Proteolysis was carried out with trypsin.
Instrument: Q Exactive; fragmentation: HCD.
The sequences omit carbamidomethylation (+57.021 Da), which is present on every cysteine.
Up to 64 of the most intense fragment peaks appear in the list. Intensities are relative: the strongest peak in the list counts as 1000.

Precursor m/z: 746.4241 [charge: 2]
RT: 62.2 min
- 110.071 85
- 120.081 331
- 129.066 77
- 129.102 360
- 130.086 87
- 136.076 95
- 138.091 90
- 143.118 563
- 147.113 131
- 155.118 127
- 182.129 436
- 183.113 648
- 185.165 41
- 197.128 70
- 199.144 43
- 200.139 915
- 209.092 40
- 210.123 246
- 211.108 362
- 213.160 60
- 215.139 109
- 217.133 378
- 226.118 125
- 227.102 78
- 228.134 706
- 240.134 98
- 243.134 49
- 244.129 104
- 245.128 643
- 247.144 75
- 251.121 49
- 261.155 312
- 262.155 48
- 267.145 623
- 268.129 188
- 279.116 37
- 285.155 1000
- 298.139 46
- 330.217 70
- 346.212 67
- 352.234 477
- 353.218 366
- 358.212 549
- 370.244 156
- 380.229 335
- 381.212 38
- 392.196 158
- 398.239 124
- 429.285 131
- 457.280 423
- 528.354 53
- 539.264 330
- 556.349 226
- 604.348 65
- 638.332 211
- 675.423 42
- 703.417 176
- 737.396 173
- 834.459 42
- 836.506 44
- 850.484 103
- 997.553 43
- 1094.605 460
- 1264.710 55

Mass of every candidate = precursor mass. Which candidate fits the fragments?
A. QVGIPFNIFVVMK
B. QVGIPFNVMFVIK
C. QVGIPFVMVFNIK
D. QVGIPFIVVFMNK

QVGIPFIVVFMNK, labeled D.

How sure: confident
Marked peaks: 147.11 y1 | 261.16 y2 | 392.20 y3 | 539.26 y4 | 638.33 y5 | 737.40 y6 | 850.48 y7 | 997.55 y8 | 1094.61 y9 | 604.35 y10^2+ | 1264.71 y11 | 228.13 b2 | 285.16 b3 | 398.24 b4 | 129.10 y1-H2O | 130.09 y1-NH3 | 244.13 y2-NH3 | 210.12 b2-H2O | 211.11 b2-NH3 | 267.15 b3-H2O | 268.13 b3-NH3 | 380.23 b4-H2O | 381.21 b4-NH3 | 836.51 b8-H2O | 200.14 a2 | 370.24 a4 | 185.17 internal IV-CO | 199.14 internal VV | 213.16 internal IV | 217.13 internal PF-CO | 245.13 internal PF | 247.14 internal VF | 251.12 internal FM-CO | 279.12 internal FM | 346.21 internal VVF | 358.21 internal IPF | 457.28 internal PFIV | 556.35 internal PFIVV | 703.42 internal PFIVVF | 120.08 imm(F)